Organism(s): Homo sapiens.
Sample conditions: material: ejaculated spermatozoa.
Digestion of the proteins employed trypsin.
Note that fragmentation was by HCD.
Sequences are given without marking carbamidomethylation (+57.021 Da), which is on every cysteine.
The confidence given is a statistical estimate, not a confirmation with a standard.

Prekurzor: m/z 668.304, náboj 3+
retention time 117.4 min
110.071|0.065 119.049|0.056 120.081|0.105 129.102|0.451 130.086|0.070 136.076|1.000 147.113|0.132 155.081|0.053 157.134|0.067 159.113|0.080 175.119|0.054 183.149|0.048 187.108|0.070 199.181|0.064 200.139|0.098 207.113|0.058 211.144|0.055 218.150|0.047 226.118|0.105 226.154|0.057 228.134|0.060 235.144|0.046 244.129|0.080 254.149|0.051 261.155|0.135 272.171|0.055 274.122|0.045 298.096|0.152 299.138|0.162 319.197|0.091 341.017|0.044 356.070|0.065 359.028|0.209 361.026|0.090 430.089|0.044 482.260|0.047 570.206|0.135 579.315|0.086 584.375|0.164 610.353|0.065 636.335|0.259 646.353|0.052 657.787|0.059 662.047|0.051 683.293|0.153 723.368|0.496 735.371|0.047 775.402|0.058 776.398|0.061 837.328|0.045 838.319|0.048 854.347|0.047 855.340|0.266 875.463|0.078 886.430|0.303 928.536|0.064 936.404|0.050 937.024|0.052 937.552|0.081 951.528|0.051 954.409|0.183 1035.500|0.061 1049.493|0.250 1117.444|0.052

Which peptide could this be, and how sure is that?
CHSANLN(+0.98)GVYYSGPYTAK - very high, 99%

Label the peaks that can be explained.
{"imm H": 110.071, "y1-H2O": 129.102, "y1-NH3": 130.086, "imm Y": 136.076, "y1": 147.113, "internal GP": 155.081, "y2-H2O": 200.139, "y2": 218.150, "internal NL": 228.134, "b2": 298.096, "y3": 319.197, "y4": 482.260, "b5": 570.206, "y5": 579.315, "y6": 636.335, "b6": 683.293, "y7": 723.368, "b8-H2O": 837.328, "b8-NH3": 838.319, "b8": 855.340, "y8": 886.430, "b9-H2O": 936.404, "b9": 954.409, "y9": 1049.493}